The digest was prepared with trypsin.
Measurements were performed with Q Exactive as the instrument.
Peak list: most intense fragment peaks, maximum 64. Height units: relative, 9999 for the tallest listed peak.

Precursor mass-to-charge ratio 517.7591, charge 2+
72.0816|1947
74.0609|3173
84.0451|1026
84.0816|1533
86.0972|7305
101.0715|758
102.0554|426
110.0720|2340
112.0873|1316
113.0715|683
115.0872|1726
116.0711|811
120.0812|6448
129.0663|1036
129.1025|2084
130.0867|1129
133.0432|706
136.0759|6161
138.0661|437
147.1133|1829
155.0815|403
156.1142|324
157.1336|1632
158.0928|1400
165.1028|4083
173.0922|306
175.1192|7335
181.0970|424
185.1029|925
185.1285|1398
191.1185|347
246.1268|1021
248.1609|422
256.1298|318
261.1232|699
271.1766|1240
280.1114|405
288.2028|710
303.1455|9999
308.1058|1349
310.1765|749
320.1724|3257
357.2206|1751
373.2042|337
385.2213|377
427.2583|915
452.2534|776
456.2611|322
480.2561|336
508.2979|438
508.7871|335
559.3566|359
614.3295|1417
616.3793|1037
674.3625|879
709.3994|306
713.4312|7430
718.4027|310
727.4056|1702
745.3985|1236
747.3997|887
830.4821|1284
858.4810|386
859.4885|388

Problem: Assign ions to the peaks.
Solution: 147.1133 (y(1)+ +K), 248.1609 (y(2)+ +T), 385.2213 (y(3)+ +H), 456.2611 (y(4)+ +A), 614.3295 (y(6)+ +SA), 727.4056 (y(7)+ +L), 308.1058 (b(2)+ +FC(+57.02)), 129.1025 (y(1)-H2O+), 130.0867 (y(1)-NH3+), 709.3994 (y(7)-H2O+), 280.1114 (a(2)+), 74.0609 (Imm-T), 84.0816 (Imm-K-NH3), 86.0972 (Imm-L/I), 110.0720 (Imm-H), 120.0812 (Imm-F), 133.0432 (Imm-C(cam))

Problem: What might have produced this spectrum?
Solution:
1) FC(+57.02)LSAAHTK [near certain, 99%]

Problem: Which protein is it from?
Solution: Serine palmitoyltransferase 2 (Sptlc2, P97363), residues 508 to 516; it is shared, with other genes numbering 1.

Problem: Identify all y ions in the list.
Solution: y1, y2, y3, y4, y6 and y7.

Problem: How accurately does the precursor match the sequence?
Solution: Calculation gives m/z 517.7580, hence an error of +2.1 ppm.

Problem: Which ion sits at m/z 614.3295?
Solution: The ion y(6)+ accounts for m/z 614.3295: the last 6 residues (SAAHTK), charge 1+.